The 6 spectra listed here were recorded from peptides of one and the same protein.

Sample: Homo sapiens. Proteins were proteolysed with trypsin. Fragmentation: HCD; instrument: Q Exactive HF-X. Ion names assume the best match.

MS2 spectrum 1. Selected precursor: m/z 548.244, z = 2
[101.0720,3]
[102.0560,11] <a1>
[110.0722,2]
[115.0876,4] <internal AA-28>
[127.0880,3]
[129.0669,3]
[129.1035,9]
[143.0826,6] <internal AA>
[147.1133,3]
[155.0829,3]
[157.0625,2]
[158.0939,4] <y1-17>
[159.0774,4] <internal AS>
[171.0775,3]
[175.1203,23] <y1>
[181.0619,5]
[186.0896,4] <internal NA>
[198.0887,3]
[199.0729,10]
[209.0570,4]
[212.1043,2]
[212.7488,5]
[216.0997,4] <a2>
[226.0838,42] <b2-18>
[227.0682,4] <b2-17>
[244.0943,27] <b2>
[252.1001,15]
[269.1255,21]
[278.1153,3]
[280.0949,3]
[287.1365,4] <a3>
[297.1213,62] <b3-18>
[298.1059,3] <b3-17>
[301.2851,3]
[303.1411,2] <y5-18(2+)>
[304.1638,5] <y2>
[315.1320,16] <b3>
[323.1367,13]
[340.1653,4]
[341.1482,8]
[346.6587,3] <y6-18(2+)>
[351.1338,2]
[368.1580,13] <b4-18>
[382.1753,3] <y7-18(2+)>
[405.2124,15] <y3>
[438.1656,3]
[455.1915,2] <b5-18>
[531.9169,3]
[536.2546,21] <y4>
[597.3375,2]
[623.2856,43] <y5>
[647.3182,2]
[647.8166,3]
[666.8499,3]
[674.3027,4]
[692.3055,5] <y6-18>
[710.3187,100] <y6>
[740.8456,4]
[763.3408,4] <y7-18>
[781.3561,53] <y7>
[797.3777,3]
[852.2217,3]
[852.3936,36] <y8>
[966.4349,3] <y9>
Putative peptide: ENAASSMTER
Confidence: almost certain, 99%
Not ruled out: n/a

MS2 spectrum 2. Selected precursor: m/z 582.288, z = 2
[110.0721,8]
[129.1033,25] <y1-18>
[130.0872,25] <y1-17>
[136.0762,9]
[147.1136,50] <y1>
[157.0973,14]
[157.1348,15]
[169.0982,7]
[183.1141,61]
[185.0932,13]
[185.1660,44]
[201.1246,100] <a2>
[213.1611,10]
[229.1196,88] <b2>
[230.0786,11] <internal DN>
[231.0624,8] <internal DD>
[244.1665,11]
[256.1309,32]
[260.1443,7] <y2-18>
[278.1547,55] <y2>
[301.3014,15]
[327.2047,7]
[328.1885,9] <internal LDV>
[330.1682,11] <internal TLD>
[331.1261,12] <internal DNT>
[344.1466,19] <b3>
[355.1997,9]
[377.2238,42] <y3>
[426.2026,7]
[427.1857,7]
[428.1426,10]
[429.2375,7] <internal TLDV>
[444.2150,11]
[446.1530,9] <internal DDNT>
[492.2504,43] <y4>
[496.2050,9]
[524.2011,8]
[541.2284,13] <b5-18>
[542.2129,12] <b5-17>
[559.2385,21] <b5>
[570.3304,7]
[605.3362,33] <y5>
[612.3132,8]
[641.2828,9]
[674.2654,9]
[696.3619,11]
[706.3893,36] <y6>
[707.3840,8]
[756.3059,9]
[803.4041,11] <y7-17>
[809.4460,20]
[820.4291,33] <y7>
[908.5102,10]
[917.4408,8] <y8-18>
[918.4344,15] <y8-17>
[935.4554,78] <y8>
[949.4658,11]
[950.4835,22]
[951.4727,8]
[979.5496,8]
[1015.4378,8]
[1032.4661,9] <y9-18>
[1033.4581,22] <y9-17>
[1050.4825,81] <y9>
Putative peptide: LDDNTLDVMK
Confidence: almost certain, 99%
Not ruled out: n/a
Likely co-fragmented peptide: SPAVITGLYDK [z=2] - b2 185.0932, b3 256.1309, b4 355.1997, y6 696.3619, y7 809.4460, y8 908.5102, y9 979.5496

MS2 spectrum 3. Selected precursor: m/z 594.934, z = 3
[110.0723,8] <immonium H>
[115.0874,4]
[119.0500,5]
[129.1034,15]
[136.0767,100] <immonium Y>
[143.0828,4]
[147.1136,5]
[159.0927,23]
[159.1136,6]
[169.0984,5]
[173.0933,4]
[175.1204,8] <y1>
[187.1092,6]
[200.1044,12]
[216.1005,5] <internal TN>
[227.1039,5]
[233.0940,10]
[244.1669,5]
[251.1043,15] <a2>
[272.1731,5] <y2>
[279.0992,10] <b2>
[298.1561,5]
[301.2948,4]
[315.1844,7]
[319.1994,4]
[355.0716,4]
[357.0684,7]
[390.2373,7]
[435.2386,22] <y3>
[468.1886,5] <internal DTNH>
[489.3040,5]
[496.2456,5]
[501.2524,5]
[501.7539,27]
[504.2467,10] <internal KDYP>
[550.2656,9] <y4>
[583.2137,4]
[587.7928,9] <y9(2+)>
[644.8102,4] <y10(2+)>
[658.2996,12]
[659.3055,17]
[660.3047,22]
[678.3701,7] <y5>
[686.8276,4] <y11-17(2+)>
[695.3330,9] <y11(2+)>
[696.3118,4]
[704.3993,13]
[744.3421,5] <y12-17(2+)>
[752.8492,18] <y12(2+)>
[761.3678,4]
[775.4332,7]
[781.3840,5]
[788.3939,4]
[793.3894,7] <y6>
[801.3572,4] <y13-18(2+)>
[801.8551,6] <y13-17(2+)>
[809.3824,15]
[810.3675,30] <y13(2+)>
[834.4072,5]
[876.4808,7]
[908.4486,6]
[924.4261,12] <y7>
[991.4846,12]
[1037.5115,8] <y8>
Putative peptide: YDDTNHIMDKDYPR
Confidence: almost certain, 99%
Not ruled out: n/a

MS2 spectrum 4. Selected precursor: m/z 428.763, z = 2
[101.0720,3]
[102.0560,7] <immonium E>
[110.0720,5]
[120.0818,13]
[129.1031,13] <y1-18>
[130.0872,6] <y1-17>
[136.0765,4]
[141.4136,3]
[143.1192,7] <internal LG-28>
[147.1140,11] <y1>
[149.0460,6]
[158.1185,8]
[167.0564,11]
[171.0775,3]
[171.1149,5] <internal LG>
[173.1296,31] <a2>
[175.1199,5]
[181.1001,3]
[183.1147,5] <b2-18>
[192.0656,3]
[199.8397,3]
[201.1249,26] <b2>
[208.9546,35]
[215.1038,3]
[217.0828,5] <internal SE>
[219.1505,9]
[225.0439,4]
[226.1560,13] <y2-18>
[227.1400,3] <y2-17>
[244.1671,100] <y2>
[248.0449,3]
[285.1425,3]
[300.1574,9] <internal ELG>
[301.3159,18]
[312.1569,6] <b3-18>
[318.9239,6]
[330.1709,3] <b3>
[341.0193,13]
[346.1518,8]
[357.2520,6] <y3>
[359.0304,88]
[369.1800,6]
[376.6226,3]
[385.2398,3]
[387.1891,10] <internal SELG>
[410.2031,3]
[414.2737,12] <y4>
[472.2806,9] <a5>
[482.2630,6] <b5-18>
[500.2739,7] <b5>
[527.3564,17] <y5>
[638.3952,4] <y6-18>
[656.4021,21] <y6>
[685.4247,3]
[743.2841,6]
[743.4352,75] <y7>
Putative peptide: ISELGLPK
Confidence: almost certain, 99%
Not ruled out: n/a

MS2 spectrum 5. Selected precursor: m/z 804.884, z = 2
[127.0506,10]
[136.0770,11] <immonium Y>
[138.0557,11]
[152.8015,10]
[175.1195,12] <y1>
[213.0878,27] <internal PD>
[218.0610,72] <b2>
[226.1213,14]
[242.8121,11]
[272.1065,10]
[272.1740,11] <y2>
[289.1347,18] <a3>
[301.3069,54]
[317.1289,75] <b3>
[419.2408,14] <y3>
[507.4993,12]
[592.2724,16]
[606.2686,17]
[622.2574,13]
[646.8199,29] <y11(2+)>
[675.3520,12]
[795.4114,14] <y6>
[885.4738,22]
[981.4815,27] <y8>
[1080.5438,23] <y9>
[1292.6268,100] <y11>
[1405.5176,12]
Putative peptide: C[Carbamidomethyl]GVPDVGEYNVFPR
Confidence: almost certain, 99%
Not ruled out: n/a

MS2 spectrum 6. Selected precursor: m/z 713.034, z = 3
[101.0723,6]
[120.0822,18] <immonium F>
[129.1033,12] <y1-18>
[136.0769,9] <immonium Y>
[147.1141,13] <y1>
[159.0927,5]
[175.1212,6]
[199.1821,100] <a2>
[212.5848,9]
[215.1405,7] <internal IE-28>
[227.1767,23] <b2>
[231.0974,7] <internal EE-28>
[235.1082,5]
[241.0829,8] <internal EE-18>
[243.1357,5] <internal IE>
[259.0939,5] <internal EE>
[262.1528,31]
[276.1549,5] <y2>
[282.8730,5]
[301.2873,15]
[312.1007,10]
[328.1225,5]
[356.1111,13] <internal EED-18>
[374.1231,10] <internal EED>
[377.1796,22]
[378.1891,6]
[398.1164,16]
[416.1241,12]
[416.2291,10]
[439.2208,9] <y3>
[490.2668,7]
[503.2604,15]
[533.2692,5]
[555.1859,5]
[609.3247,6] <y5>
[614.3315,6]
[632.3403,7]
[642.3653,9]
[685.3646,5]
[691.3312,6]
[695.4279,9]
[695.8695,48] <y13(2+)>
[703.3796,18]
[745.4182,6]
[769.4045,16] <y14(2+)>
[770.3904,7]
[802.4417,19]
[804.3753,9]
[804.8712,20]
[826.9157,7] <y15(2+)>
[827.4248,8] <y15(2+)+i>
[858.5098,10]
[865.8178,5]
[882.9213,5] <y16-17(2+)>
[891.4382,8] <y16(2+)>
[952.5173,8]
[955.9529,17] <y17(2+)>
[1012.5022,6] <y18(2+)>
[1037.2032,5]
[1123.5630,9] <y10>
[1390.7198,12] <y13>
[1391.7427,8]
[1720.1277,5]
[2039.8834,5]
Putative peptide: LIEEDFPGIGDKVDAVYEK
Confidence: almost certain, 99%
Not ruled out: n/a

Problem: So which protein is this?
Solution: Collagenase 3 (MMP13, P45452).

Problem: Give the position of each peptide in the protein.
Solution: ENAASSMTER (58-67), LDDNTLDVMK (83-92), CGVPDVGEYNVFPR (96-109), ISELGLPK (370-377), YDDTNHIMDKDYPR (405-418), LIEEDFPGIGDKVDAVYEK (419-437).

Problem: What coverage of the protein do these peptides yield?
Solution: 16% of the sequence (75 out of 471 residues).